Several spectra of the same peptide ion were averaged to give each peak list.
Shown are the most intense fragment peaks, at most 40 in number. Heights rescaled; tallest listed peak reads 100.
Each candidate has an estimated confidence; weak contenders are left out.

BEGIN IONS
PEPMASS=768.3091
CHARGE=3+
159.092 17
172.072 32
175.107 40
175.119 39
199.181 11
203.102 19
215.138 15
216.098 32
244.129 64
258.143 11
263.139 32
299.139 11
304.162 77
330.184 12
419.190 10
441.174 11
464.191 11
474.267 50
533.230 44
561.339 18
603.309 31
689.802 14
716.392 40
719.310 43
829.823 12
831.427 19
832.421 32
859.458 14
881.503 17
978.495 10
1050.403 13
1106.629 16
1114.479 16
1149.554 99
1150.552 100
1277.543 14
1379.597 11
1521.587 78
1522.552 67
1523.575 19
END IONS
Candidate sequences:
  TTNYYHPESDCGICWNDER	strong
Modified residues: none
Calculated mass: 2301.9055 Da
Share of listed intensity explained: 28%
From protein: dTDP-4-dehydrorhamnose 3,5-epimerase (rfbC, P37745)
Protein positions: 134-152
Order taken from the database: N3-H6, P7-C14
What each peak is:
imm. W: 159.092
a2: 175.107
y1: 175.119
b2: 203.102
b3-18: 299.139
y2: 304.162
y3: 419.190
int NYY: 441.174
int YYH: 464.191
y4: 533.230
y5: 719.310
y13: 1523.575

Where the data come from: Taxon: Escherichia coli. Fragmented by HCD.